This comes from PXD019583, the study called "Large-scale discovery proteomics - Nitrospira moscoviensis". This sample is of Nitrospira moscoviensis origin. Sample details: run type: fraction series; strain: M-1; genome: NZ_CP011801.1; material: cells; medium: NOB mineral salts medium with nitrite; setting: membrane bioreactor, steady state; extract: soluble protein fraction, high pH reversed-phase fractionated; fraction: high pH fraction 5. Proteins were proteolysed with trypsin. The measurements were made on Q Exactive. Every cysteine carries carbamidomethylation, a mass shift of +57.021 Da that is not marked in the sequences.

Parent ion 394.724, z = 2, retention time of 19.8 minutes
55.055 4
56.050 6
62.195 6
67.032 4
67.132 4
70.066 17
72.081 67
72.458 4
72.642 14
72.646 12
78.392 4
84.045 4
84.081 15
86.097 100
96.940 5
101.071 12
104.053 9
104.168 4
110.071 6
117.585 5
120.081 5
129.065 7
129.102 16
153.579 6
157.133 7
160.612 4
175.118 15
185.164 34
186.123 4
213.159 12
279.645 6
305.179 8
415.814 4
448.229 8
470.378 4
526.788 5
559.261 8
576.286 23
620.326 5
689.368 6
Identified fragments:
175.12 y1
448.23 y4
576.29 y5
213.16 b2
559.26 y5-NH3
185.16 a2
72.08 immonium V
84.05 immonium Q-NH3
86.10 immonium L/I
101.07 immonium Q
104.05 immonium M
Proposed sequence: IVQAMAR (85%)
Theoretical neutral mass: 787.4374 Da; Explained intensity: 60%; Bonds covered: 3 of 6; Organism: Nitrospira moscoviensis; Precursor neutral mass: 787.433 Da